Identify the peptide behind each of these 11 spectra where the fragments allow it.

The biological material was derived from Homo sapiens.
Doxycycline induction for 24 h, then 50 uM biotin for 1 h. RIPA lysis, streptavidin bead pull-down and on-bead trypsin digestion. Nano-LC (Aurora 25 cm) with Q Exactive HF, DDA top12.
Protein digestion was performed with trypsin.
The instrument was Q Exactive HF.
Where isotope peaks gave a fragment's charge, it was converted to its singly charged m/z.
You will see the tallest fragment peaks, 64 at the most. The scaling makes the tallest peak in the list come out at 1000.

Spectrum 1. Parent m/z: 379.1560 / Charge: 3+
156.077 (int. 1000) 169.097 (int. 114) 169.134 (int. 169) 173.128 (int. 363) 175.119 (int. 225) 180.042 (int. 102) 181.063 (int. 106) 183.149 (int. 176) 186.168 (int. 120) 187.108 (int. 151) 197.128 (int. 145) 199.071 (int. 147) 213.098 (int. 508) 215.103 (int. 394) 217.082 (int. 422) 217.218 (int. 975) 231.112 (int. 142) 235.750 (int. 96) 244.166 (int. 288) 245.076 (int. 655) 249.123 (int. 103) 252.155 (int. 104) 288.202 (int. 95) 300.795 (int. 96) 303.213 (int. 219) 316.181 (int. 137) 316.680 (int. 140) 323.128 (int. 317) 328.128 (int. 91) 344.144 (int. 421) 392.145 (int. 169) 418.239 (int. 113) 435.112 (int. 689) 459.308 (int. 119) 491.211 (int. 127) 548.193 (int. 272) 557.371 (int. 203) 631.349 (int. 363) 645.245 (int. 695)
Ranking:
#1 DFVEDDTTHG (60%)
#2 another sequence or form (40%)
Assigned peaks: y2 (213.098); y6 (645.245); y6(2+) (323.128); b4 (491.211)

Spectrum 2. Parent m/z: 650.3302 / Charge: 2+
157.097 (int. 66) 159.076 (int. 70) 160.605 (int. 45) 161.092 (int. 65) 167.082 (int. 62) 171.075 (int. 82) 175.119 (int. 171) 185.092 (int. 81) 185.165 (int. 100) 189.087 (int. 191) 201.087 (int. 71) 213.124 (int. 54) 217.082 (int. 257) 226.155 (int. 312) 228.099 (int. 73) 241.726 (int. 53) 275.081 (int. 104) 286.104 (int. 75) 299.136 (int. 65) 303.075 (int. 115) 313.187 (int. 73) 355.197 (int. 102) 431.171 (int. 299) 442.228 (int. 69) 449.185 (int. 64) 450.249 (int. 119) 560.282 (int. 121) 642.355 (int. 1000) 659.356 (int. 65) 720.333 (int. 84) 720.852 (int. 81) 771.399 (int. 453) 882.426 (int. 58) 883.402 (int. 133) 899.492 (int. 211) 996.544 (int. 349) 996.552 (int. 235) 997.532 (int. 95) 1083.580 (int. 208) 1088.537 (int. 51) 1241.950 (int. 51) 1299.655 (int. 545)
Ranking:
#1 SESPKEPEQLR (99%)
Share of listed intensity explained: 66%
Order not fixed by the main ion series: S1-E2, P7-L10
Assigned peaks: y1 (175.119); y5 (642.355); y6 (771.399); y7 (899.492); y7(2+) (450.249); y8 (996.544); y9 (1083.580); b2 (217.082); b3-H2O (286.104); a2 (189.087); parent (1299.655); internal SP-CO (157.097); internal SP-H2O (167.082); internal SP (185.092); internal PK (226.155); internal SPK (313.187); internal PKE (355.197); internal ESPK (442.228)

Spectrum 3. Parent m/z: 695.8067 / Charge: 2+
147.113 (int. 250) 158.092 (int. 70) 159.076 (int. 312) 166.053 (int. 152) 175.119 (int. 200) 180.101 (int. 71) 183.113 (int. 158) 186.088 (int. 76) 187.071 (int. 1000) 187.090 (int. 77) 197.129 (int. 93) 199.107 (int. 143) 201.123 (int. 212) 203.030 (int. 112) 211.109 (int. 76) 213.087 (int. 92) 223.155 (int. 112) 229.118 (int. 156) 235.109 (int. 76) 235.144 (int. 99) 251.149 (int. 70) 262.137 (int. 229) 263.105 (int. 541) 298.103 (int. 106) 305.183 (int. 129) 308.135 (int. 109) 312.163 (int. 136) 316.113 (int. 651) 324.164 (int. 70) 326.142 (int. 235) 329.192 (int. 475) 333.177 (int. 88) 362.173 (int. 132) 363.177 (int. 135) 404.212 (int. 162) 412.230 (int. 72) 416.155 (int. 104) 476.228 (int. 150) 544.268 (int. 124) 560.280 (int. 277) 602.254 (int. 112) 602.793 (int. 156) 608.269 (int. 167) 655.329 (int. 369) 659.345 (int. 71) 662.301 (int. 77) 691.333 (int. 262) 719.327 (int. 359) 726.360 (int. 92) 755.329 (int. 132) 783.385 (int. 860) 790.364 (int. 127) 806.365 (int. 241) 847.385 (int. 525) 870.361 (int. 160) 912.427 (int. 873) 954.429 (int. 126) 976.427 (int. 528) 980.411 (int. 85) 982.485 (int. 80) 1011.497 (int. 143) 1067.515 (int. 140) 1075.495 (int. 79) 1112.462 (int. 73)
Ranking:
#1 GEEVEGAGWM[+15.9949]PGR (99%)
Share of listed intensity explained: 54%
Protein's organism: Homo sapiens
Order not fixed by the main ion series: G1-E2, P11-G12
Assigned peaks: y1 (175.119); y3 (329.192); y4 (476.228); y5 (662.301); y6 (719.327); y7 (790.364); y8 (847.385); y9 (976.427); y10 (1075.495); b2 (187.071); b3 (316.113); y1-NH3 (158.092); y3-NH3 (312.163); y4-CH4SO (412.230); y6-CH4SO (655.329); y7-CH4SO (726.360); y8-CH4SO (783.385); y9-CH4SO (912.427); y10-CH4SO (1011.497); b3-H2O (298.103); a2 (159.076); internal GAG (186.088)

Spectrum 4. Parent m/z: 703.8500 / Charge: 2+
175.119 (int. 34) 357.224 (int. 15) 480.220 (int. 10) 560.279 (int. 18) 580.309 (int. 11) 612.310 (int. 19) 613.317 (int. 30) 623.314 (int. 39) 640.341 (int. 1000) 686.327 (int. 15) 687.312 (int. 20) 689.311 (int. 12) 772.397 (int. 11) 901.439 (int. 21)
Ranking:
#1 ISQLEQDLASM[+15.9949]R (60%)
#2 another sequence or form (40%)
Assigned peaks: y1 (175.119); y4 (480.220); y7-CH4SO (772.397); y8-CH4SO (901.439)

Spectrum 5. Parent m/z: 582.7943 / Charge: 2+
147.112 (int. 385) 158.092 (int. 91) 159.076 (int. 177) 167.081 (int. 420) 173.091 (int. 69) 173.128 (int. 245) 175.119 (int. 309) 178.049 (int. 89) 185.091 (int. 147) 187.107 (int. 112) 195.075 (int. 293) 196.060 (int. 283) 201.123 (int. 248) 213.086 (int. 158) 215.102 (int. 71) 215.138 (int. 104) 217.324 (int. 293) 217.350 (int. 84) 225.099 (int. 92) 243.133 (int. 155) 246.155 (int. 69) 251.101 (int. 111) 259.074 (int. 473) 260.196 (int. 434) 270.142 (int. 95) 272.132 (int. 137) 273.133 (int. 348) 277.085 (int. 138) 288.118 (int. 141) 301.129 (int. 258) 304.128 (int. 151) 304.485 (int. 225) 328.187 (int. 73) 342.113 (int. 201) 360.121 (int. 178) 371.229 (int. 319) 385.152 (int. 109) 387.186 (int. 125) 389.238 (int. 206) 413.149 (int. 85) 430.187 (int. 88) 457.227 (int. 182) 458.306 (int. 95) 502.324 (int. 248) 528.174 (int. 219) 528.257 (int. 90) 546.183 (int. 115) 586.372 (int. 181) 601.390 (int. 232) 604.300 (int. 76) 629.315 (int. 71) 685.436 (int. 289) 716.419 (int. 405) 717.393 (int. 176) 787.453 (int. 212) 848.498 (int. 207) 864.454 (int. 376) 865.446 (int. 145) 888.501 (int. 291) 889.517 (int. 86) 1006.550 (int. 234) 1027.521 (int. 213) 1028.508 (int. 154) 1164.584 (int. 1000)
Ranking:
#1 EM[+15.9949]TADVIELK (99%)
Share of listed intensity explained: 41%
Protein's organism: Homo sapiens
Order not fixed by the main ion series: E1-M2
Assigned peaks: y1 (147.112); y2 (260.196); y3 (389.238); y4 (502.324); y5 (601.390); y6 (716.419); y7 (787.453); y8 (888.501); b2 (277.085); y3-H2O (371.229); b2-CH4SO (213.086); b2-H2O (259.074); b3-H2O (360.121); b5-H2O (546.183); parent (1164.584); internal TAD (288.118); internal DVI (328.187); internal TADV (387.186); internal DVIE (457.227)

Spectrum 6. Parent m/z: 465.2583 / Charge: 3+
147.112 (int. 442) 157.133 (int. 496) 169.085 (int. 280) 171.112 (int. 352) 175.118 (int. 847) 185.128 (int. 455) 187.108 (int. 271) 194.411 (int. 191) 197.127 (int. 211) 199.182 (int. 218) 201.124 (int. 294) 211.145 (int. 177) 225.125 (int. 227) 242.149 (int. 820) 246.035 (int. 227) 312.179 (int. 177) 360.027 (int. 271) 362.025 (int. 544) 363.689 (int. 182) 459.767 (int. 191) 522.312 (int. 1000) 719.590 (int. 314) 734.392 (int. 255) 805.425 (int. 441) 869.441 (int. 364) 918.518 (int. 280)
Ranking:
#1 LQVALAEM[+15.9949]PLHR (90%)
Share of listed intensity explained: 46%
Protein's organism: Homo sapiens
Order not fixed by the main ion series: L1-Q2, V3-L5, A6-M8, P9-L10
Assigned peaks: y1 (175.118); y2 (312.179); y4 (522.312); y7 (869.441); b2 (242.149); y6-CH4SO (734.392); y7-CH4SO (805.425); y8-CH4SO (918.518); b2-NH3 (225.125)

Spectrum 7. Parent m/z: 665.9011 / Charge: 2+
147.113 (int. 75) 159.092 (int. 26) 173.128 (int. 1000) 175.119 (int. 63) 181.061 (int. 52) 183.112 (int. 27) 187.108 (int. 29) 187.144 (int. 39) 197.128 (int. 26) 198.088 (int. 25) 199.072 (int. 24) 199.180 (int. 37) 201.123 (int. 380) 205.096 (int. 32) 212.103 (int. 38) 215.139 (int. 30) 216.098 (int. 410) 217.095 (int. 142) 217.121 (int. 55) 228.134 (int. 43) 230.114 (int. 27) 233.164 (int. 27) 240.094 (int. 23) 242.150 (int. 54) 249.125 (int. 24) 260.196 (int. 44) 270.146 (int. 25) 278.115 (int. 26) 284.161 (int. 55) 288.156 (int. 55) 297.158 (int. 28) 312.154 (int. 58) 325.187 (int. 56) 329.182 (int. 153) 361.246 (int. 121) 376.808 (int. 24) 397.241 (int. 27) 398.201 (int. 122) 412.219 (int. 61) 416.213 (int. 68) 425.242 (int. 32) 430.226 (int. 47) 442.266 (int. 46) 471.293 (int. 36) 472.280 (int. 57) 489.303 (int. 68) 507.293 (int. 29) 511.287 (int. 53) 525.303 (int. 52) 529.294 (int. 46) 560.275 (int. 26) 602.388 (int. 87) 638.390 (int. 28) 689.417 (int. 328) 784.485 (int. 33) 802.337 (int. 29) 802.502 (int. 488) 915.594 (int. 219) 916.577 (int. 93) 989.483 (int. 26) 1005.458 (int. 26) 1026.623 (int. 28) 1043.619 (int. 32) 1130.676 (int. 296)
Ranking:
#1 TVSQIISLQTLK (99%)
Share of listed intensity explained: 78%
Protein's organism: Homo sapiens
Order not fixed by the main ion series: T1-V2
Assigned peaks: y1 (147.113); y2 (260.196); y3 (361.246); y4 (489.303); y5 (602.388); y6 (689.417); y7 (802.502); y8 (915.594); y10 (1130.676); b2 (201.123); b3 (288.156); b4 (416.213); b5 (529.294); y4-H2O (471.293); y4-NH3 (472.280); y7-H2O (784.485); y9-NH3 (1026.623); b2-H2O (183.112); b3-H2O (270.146); b4-H2O (398.201); b5-H2O (511.287); a2 (173.128); internal VS (187.108); internal TL-CO (187.144); internal TL-H2O (197.128); internal SQ-H2O (198.088); internal QT-H2O (212.103); internal TL (215.139); internal SQ (216.098); internal QT (230.114); internal QI (242.150); internal SQI (329.182); internal SQII (442.266)

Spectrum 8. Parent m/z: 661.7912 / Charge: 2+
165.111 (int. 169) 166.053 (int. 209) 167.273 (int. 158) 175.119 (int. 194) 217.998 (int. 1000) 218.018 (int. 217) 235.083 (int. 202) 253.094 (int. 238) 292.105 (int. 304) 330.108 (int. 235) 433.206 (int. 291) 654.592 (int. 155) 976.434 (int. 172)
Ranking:
#1 DHYGIMMYHR (60%)
#2 another sequence or form (40%)
Assigned peaks: y1 (175.119); b2 (253.094); b2-H2O (235.083)

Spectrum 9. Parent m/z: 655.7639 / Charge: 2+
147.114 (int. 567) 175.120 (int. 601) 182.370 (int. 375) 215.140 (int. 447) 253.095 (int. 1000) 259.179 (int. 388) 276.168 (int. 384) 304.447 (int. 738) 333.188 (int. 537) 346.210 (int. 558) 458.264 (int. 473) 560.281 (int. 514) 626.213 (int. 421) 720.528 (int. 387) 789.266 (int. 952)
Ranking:
#1 HDEEDYVEM[+15.9949]K (90%)
Share of listed intensity explained: 41%
Protein's organism: Homo sapiens
Order not fixed by the main ion series: H1-D2, E3-D5, V7-M9
Assigned peaks: y1 (147.114); b2 (253.095); b5 (626.213); b6 (789.266); y4-CH4SO (458.264)

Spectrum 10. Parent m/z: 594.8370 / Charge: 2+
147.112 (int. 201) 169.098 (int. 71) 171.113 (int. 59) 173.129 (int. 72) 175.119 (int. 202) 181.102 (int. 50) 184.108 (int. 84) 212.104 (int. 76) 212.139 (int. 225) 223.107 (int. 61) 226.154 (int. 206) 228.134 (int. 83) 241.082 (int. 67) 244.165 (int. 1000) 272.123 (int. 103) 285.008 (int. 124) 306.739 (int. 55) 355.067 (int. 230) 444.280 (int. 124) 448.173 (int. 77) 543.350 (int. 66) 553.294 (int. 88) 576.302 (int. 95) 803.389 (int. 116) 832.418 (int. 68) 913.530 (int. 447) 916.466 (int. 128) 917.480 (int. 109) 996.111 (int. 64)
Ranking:
#1 M[+15.9949]KGDVVVSLPK (99%)
Share of listed intensity explained: 56%
Protein's organism: Homo sapiens
Order not fixed by the main ion series: M1-K2, G3-V6
Assigned peaks: y1 (147.112); y2 (244.165); y4 (444.280); y5 (543.350); y9 (913.530); b8 (832.418); y2-H2O (226.154); b2-CH4SO (212.139); internal GDV (272.123)

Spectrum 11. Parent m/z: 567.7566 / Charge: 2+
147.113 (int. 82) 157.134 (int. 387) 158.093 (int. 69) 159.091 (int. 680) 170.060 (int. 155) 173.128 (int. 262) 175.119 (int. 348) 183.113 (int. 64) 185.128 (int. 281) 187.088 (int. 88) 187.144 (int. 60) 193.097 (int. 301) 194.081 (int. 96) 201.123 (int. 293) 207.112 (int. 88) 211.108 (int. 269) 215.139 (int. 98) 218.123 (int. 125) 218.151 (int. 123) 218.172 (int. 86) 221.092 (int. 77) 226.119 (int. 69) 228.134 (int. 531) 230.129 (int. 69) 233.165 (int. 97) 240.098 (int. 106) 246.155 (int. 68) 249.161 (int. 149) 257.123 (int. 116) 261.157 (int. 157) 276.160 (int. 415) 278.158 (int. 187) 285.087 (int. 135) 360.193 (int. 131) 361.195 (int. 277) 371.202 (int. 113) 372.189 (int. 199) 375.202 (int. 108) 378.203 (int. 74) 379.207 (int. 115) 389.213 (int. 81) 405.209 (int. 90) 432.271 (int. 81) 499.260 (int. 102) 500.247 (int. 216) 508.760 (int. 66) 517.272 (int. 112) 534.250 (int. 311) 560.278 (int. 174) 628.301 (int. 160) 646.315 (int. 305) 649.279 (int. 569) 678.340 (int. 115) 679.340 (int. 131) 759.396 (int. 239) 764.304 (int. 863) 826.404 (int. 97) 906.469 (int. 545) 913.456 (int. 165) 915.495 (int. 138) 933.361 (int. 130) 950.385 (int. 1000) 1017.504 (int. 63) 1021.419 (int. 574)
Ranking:
#1 IAWDDEETR (99%)
Share of listed intensity explained: 40%
Protein's organism: Homo sapiens
Order not fixed by the main ion series: E7-T8
Assigned peaks: y1 (175.119); y3 (405.209); y4 (534.250); y5 (649.279); y6 (764.304); y7 (950.385); y8 (1021.419); b2 (185.128); b3 (371.202); y1-NH3 (158.093); y7-NH3 (933.361); a2 (157.134); W immonium (159.091)